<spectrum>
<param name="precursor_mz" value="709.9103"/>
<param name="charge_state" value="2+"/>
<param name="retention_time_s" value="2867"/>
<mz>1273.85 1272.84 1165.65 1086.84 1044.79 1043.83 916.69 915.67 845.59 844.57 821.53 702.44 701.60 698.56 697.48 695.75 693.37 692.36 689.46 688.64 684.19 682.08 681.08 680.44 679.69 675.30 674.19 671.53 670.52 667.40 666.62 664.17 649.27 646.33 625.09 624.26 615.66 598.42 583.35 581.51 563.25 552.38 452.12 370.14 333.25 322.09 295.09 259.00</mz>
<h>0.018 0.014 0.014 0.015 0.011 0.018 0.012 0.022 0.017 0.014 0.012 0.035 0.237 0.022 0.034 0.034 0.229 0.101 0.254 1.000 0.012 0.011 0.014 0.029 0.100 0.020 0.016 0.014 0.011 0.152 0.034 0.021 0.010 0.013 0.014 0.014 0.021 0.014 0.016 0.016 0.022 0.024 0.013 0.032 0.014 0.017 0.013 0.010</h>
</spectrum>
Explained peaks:
- 697.48: b(6)
- 915.67: b(8)
- 916.69: b(8) isotope
Candidate: TQRVLVFAK[Carbamyl]GEK (prob. 70%); or something else (prob. 30%)
Observed mass: 1417.806 Da

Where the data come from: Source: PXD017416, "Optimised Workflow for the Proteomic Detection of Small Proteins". The sample comes from Bacillus subtilis subsp. subtilis str. 168. The sample: strain: 168 trp+; material: cells; extract: Lys-C digest; method: LTQ Orbitrap Elite, CID. Fragmentation | CID. Expect fragment mass errors of up to 0.5 m/z.